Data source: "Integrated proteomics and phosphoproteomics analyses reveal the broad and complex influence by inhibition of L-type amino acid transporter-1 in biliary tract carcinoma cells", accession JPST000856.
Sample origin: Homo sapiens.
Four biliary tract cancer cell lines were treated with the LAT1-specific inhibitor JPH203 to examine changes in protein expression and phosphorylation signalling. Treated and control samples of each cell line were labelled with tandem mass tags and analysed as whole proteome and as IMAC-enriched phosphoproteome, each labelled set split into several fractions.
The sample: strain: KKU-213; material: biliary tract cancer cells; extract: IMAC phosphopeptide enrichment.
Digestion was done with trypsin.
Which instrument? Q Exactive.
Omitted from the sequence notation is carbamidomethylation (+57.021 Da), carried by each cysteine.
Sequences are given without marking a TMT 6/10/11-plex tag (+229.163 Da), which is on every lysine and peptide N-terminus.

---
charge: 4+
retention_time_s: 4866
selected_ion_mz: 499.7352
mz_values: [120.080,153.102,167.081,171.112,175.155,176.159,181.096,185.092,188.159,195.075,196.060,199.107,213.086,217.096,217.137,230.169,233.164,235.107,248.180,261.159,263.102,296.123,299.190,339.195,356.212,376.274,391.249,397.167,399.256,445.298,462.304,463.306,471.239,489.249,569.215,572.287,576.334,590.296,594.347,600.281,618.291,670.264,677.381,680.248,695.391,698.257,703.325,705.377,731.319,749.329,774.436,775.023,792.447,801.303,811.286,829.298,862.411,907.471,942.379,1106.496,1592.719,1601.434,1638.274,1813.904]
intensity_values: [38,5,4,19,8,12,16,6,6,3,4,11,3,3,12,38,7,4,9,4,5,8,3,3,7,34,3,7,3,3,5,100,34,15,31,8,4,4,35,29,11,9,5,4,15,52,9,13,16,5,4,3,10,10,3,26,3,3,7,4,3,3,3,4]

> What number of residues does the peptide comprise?
It has 13 residues.

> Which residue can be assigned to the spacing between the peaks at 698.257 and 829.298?
The peaks are 131.041 apart, matching methionine (M) with residue mass 131.040.

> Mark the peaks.
y1 at 376.274; y2 at 463.306; y3 at 594.347; y4 at 695.391; y5 at 792.447; y6 at 907.471; b1 at 397.167; b3 at 569.215; b4 at 698.257; b5 at 829.298; b6 at 942.379; y2-H2O at 445.298; y3-H2O at 576.334; y4-H2O at 677.381; y4-H2O^2+ at 339.195; y5-H2O at 774.436; b2-H3PO4 at 356.212; b3-H3PO4 at 471.239; b4-H3PO4 at 600.281; b4-H2O at 680.248; b5-H3PO4 at 731.319; b5-H2O at 811.286; b8-H3PO4 at 1106.496; a4 at 670.264; a5 at 801.303; internal-PT-CO at 171.112; internal-PT-H2O at 181.096; internal-DP-CO at 185.092; internal-PT at 199.107; internal-DP at 213.086; internal-IF-CO at 233.164; internal-FD-CO at 235.107; internal-IF at 261.159; internal-FD at 263.102; F immonium at 120.080; intact tag at 230.169

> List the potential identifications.
1. S[+79.9663]GDEMIFDPTMSK (0.99)

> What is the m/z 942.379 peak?
m/z: 942.379 | Ion: b6 | Description: the first 6 residues (SGDEMI), charge 1+

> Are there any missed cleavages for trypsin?
None were missed.